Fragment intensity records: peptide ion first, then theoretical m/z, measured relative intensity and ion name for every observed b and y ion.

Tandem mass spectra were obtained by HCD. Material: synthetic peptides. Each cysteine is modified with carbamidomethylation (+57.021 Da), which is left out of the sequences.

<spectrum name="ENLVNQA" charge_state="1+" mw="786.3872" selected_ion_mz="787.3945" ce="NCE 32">
<Mz>218.114 244.093 332.156 357.177 456.245 570.288 698.347</Mz>
<rel_int>90 980 260 1000 170 40 40</rel_int>
<ion>"y2" "b2" "y3" "b3" "b4" "b5" "b6"</ion>
</spectrum>

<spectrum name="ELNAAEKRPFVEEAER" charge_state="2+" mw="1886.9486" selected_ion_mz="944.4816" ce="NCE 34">
<Mz>175.119 243.134 304.162 357.177 375.199 428.214 499.251 504.241 566.791 630.838 633.284 730.878 732.352 756.389 766.397 792.904 823.418 857.426 879.421 879.960 912.490 976.473 1255.679 1384.722 1513.765 1584.802 1713.844</Mz>
<rel_int>960 120 60 230 460 100 80 340 50 650 50 80 60 30 50 40 40 40 70 300 230 1000 30 190 90 30 180</rel_int>
<ion>"y1" "b2" "y2" "b3" "y3" "b4" "b5" "y4" "y9(2+)" "y10(2+)" "y5" "y12(2+)" "y6" "b7" "y13(2+)" "b14(2+)" "y14(2+)" "b15(2+)" "y7" "y15(2+)" "b8" "y8" "b11" "b12" "b13" "b14" "b15"</ion>
</spectrum>

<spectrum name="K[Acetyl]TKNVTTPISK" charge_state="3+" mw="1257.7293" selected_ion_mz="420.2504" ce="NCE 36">
<Mz>147.113 222.644 234.145 257.653 272.160 273.168 307.187 347.229 357.711 400.255 408.235 444.282 514.298 545.329 613.367 646.377 714.414</Mz>
<rel_int>160 250 1000 30 250 20 10 210 30 170 50 800 390 210 180 90 30</rel_int>
<ion>"y1" "y4(2+)" "y2" "b4(2+)" "b2" "y5(2+)" "b5(2+)" "y3" "b6(2+)" "b3" "b7(2+)" "y4" "b4" "y5" "b5" "y6" "b6"</ion>
</spectrum>

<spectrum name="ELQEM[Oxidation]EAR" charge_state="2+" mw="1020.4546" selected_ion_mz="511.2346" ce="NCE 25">
<Mz>175.119 243.134 246.156 326.142 371.193 375.199 390.171 446.713 522.234 651.277 779.335</Mz>
<rel_int>270 180 340 20 90 350 680 170 520 1000 620</rel_int>
<ion>"y1" "b2" "y2" "y5(2+)" "b3" "y3" "y6(2+)" "y7(2+)" "y4" "y5" "y6"</ion>
</spectrum>

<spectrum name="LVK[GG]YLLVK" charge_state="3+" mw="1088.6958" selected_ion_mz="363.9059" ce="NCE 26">
<Mz>147.113 180.136 213.160 228.152 246.181 359.265 439.279 455.298 472.349 488.813 618.361 635.413 731.445 877.551</Mz>
<rel_int>1000 50 510 50 700 830 210 120 500 200 170 740 220 60</rel_int>
<ion>"y1" "y3(2+)" "b2" "b3(2+)" "y2" "y3" "y6(2+)" "b3" "y4" "y7(2+)" "b4" "y5" "b5" "y6"</ion>
</spectrum>

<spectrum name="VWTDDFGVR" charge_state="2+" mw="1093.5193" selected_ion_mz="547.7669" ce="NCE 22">
<Mz>175.119 286.155 331.209 387.203 478.277 498.233 593.304 617.257 708.331 809.379 995.458</Mz>
<rel_int>20 530 30 50 50 170 40 10 120 1000 70</rel_int>
<ion>"y1" "b2" "y3" "b3" "y4" "y8(2+)" "y5" "b5" "y6" "y7" "y8"</ion>
</spectrum>